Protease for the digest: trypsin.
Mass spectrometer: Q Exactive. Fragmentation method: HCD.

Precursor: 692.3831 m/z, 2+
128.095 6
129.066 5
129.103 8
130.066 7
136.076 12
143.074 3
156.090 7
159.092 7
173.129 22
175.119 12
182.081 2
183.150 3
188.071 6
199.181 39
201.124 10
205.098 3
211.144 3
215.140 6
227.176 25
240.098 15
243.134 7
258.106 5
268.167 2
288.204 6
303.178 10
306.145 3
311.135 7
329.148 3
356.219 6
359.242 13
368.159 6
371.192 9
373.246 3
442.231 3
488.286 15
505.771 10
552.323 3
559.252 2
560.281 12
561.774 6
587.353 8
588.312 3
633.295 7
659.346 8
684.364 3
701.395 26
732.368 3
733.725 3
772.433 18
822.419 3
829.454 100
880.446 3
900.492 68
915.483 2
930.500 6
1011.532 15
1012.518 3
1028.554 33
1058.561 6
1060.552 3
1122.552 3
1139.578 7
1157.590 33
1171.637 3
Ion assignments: 175.12: y1 +R, 288.20: y2 +L, 359.24: y3 +A, 488.29: y4 +E, 587.35: y5 +V, 701.40: y6 +N, 772.43: y7 +A, 829.45: y8 +G, 900.49: y9 +A, 1028.55: y10 +Q, 1157.59: y11 +E, 227.18: b2 +LL, 356.22: b3 +E, 684.36: y6-NH3, 1011.53: y10-NH3, 505.77: y10-H2O++, 1139.58: y11-H2O, 199.18: a2, 129.07: int. AG, 215.14: int. LE-CO, 243.13: int. LE, 311.14: int. EQA-H2O, 329.15: int. EQA, 371.19: int. LEQ, 442.23: int. LEQA
Top candidate: LLEQAGANVEALR (99%)
Molecular formula: C59H102N18O20
Calculated mass: 1382.7518 Da
Explained intensity: 68%
Observed mass: 1382.752 Da